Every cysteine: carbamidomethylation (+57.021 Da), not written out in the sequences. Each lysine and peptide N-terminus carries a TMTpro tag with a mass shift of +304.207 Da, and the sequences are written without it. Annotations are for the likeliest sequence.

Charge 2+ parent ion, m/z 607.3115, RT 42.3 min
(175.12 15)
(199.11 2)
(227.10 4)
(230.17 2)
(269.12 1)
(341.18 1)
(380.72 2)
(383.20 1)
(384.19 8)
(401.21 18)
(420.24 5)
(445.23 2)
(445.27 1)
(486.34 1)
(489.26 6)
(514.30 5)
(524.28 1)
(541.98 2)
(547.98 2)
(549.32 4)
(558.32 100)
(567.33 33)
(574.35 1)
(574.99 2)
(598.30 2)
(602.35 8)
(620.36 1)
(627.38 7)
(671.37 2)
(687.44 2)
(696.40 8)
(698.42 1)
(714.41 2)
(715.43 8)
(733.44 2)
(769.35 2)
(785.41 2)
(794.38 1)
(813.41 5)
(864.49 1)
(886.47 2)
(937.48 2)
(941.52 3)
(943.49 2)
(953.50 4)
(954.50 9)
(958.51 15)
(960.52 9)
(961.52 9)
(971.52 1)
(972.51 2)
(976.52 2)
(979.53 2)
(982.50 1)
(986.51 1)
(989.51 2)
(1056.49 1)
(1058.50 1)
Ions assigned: [(175.12, "y1 +R"), (401.21, "y3 +PE"), (514.30, "y4 +L"), (627.38, "y5 +I"), (794.38, "y6 +S[Phospho]"), (420.24, "b1 +D"), (813.41, "b4 +S[Phospho]IL"), (383.20, "y3-H2O"), (384.19, "y3-NH3"), (696.40, "y6-H3PO4"), (489.26, "b2-H3PO4"), (602.35, "b3-H3PO4"), (715.43, "b4-H3PO4"), (941.52, "b6-H3PO4"), (785.41, "a4"), (558.32, "p-H3PO4^2"), (598.30, "p-H2O^2"), (199.11, "internal PE-CO"), (227.10, "internal PE")]
Sequences that fit:
  DS[Phospho]ILPER [99%]
Modified residues: phosphorylation on S2
Elemental formula: C43[13C]7H86N11[15N]2O19P
Calculated mass: 1212.6076 Da
Matched intensity: 61%
Protein match: CBP80/20-dependent translation initiation factor (CTIF, O43310)
Protein's organism: Homo sapiens
Order not fixed by the main ion series: P5-E6

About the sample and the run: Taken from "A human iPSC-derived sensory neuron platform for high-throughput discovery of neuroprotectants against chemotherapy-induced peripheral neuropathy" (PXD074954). In terms of species, the sample is from Homo sapiens. The sample was digested using trypsin. Which instrument and fragmentation? Orbitrap Ascend and HCD.